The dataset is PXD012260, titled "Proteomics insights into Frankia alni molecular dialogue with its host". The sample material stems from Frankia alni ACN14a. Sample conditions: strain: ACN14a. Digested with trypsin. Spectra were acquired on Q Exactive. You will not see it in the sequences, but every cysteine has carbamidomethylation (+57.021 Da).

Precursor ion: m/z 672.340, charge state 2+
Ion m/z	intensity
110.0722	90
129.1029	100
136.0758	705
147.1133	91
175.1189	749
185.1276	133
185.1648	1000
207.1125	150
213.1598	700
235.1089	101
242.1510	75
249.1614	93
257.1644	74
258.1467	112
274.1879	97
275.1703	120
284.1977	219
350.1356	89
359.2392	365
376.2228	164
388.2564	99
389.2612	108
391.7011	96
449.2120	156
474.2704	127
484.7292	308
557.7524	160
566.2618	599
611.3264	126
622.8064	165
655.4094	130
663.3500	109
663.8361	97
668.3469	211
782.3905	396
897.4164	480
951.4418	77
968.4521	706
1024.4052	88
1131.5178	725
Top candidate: VLYADNGHDAIR (high, 99%)
Formula: C58H90N18O19
Share of listed intensity explained: 83%
Backbone bonds with an ion: 10 of 11
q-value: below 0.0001
Observed mass: 1342.665 Da
Order not fixed by the main ion series: A10-I11
Fragment ions: {"110.0722": "imm. H", "136.0758": "imm. Y", "175.1189": "y_1", "185.1276": "internal AI", "185.1648": "a_2", "207.1125": "internal YA-CO", "213.1598": "b_2", "235.1089": "internal YA", "350.1356": "internal YAD", "359.2392": "y_3", "376.2228": "b_3", "391.7011": "y_7(2+)", "449.2120": "y_8(2+)", "474.2704": "y_4", "484.7292": "y_9(2+)", "557.7524": "y_10-NH3(2+)", "566.2618": "y_10(2+)", "611.3264": "y_5", "622.8064": "y_11(2+)", "668.3469": "y_6", "782.3905": "y_7", "897.4164": "y_8", "968.4521": "y_9", "1131.5178": "y_10"}